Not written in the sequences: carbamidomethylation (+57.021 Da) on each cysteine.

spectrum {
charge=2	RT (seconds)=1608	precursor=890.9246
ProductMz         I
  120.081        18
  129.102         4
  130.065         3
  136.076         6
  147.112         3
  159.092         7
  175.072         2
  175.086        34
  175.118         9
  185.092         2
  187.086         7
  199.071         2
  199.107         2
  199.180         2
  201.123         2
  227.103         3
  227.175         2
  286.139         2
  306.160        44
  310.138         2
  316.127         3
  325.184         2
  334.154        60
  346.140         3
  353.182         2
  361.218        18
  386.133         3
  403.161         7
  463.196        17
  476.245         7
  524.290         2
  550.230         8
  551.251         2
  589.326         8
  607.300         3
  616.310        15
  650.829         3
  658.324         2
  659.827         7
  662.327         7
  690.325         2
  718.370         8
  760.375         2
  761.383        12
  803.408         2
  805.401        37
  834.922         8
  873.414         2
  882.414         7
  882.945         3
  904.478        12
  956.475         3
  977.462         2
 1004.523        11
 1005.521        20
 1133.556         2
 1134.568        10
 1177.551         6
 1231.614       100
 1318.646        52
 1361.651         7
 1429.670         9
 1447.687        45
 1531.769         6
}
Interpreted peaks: 1231.614 [y11] | 334.154 [b2] | 1318.646 [y12] | 1447.687 [y13] | 306.160 [a2] | 805.401 [y7] | 1005.521 [y9] | 361.218 [y3] | 120.081 [imm F] | 463.196 [b3] | 616.310 [y11 2+] | 904.478 [y8] | 1134.568 [y10] | 1429.670 [y13-H2O] | 175.118 [y1] | 550.230 [b4] | 589.326 [y5] | 718.370 [y6] | 403.161 [int. WES] | 659.827 [y12 2+] | 882.414 [precursor-NH3 2+] | 159.092 [imm W] | 476.245 [y4] | 607.300 [y11-H2O 2+] | 227.103 [int. PE] | 316.127 [int. WE] | 199.107 [int. PE-CO] | 185.092 [int. SP] | 201.123 [int. TV]
What it could be:
1. FWESPETVSQ(deam)LDSVR | high, 99%
Modified residues: deamidation on Q10
Calculated monoisotopic mass: 1779.8315 Da
Precursor mass error: +1.7 ppm
Matched intensity: 77%
Protein match: SWI/SNF complex subunit SMARCC1 (SMARCC1, Q92922)
Taxon: Homo sapiens
Measured neutral mass: 1779.835 Da
Order taken from the database: F1-W2, S13-V14

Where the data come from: Sample organism: Homo sapiens. Sample conditions: run type: fraction series; strain: HEK293; material: cells; fraction: 06. Digestion of the proteins employed trypsin. Peptide fragmentation: HCD.